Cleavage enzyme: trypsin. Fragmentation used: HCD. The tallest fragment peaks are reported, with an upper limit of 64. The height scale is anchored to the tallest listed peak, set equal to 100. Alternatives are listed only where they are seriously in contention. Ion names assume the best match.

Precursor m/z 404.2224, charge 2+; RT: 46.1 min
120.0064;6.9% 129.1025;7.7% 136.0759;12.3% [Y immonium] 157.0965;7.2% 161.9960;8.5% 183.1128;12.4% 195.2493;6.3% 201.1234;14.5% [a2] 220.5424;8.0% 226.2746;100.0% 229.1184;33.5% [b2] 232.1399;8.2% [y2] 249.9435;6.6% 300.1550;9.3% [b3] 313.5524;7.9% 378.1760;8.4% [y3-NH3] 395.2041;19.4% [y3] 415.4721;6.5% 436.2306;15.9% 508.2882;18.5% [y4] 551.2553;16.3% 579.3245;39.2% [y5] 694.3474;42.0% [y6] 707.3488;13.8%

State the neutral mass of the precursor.
Computed: 806.430 Da. Method: (m/z − 1.00728) × 2.

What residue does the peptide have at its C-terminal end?
Arginine (R)

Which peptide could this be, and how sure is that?
LDALYGR [firm, 99%]

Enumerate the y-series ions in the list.
y2, y3, y4, y5 and y6.

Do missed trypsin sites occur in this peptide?
None present.

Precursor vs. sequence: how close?
Calc. m/z 404.2216, error +2.0 ppm.

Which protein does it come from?
Uncharacterized protein (CHLRE_18g749797v5, A0A2K3CNK3, Chlamydomonas reinhardtii), residues 1600 to 1606.